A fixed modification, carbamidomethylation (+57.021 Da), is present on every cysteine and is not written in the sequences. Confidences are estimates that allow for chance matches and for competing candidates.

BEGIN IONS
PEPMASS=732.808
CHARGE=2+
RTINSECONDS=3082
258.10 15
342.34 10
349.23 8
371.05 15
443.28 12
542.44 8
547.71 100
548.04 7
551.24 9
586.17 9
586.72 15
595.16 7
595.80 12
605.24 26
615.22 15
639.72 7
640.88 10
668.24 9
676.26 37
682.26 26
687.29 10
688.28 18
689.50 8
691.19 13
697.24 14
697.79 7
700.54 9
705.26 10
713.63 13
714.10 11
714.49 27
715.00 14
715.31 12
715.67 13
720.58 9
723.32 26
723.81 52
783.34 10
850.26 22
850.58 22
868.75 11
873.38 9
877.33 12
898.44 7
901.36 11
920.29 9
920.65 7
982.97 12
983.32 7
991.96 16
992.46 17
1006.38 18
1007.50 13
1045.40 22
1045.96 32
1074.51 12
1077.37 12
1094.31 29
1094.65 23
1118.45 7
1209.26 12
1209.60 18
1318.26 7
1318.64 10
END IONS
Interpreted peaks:
349.23 → y3
371.05 → b4
547.71 → y10(2+)
605.24 → y11(2+)
615.22 → b6
640.88 → y12(2+)
676.26 → y13(2+)
682.26 → y6
723.81 → precursor-H2O(2+)
783.34 → b8
850.26 → y8
898.44 → b9
1045.40 → b10
1077.37 → y10-NH3
1094.31 → y10
1209.60 → y11
1318.64 → b13
Likeliest peptide: (ac)-AAADPM(ox)PADM(ox)AAMK, 0.95
Explained intensity: 42%
Bonds covered: 10 of 13
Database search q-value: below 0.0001
Protein: Small ribosomal subunit protein uS10 domain-containing protein (AB1Y20_010731, A0AB34ITM2)
Location: 2-15
Protein's organism: Prymnesium parvum
Stretches of unproven order: P5-M6, P7-A8, A12-M13

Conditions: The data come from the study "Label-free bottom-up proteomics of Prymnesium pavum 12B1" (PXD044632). Sample species: Prymnesium parvum. Conditions of this sample: strain: 12B1; material: lyophilized cell pellet; extract: tryptic peptides (urea/SDS lysate). Proteins were subjected to digestion with trypsin. Fragmentation was carried out by CID, with Orbitrap Fusion as the instrument. Low-resolution MS/MS; allow 0.5 m/z on fragment masses.